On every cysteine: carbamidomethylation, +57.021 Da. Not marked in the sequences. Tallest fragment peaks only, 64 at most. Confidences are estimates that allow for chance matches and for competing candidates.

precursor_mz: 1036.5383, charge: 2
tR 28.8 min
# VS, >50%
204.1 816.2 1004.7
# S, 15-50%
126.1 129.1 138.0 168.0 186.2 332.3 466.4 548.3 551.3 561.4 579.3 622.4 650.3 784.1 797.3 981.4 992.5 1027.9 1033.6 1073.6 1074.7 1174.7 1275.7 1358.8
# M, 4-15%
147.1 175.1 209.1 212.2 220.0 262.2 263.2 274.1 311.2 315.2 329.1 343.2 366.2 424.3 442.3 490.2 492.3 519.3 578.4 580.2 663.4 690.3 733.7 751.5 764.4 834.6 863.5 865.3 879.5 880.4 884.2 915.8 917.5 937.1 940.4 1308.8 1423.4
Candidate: IGATVHAM(ox)TTPLVTDSEGKK (high)
Modifications: oxidation on M8 | Mass error: +0.0 ppm | Bond coverage: 13 of 19 | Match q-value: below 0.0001 | Organism: Mycolicibacterium smegmatis | Order not shown by the fragments: I1-T4, P11-L12, S16-E17, G18-K19
Ion assignments:
147.1  y1
332.3  y3
548.3  y5
663.4  y6
764.4  y7
863.5  y8
1073.6  y10
1174.7  y11
1275.7  y12
816.2  y15^2+
343.2  b4
442.3  b5
579.3  b6
650.3  b7
797.3  b8
129.1  y1-H2O
424.3  b5-H2O
561.4  b6-H2O
981.4  b10-H2O
551.3  a6
622.4  a7
315.2  a4 or y3-NH3
1027.9  precursor-H2O^2+
580.2  b6 13C
1074.7  y10 13C

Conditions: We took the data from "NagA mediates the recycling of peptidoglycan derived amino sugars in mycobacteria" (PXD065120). organism=Mycolicibacterium smegmatis. Peptides were produced with trypsin as the protease. Data acquired on Orbitrap Fusion. Fragment tolerance: 0.5 m/z.